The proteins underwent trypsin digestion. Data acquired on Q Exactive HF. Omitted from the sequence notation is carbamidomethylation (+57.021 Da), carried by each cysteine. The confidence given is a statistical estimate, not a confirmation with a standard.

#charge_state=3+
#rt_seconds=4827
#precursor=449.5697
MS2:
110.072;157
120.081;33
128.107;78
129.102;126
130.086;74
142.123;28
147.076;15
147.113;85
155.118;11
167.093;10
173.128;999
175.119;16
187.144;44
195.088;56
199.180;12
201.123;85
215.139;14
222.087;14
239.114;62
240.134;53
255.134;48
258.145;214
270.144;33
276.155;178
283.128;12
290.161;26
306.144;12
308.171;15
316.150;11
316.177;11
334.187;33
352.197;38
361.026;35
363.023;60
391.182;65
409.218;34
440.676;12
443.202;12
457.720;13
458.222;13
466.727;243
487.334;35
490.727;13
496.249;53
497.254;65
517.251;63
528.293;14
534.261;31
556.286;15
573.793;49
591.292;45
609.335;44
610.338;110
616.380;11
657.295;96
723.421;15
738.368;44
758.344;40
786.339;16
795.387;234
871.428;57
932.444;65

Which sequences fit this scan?
SILTHGFTVDEK
Estimated confidence: very strong

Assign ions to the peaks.
110.072: imm H | 120.081: imm F | 129.102: y1-H2O | 130.086: y1-NH3 | 147.113: y1 | 167.093: int(HG-CO) | 173.128: a2 | 187.144: int(LT-CO) | 195.088: int(HG) | 201.123: b2 | 215.139: int(LT) | 239.114: int(TH) | 258.145: y2-H2O | 276.155: y2 | 306.144: int(GFT) | 316.150: int(TVD) | 334.187: int(LTH-H2O) | 352.197: int(LTH) | 391.182: y3 | 409.218: int(LTHG) | 443.202: int(THGF) | 457.720: y8-H2O++ | 458.222: y8-H2O++ 13C | 466.727: y8++ | 517.251: y9++ | 573.793: y10++ | 591.292: y5 | 609.335: b6 | 738.368: y6 | 795.387: y7 | 932.444: y8

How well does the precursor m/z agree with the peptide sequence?
Theoretical m/z = 449.5699, thus error = -0.4 ppm.

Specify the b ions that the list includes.
b2 and b6.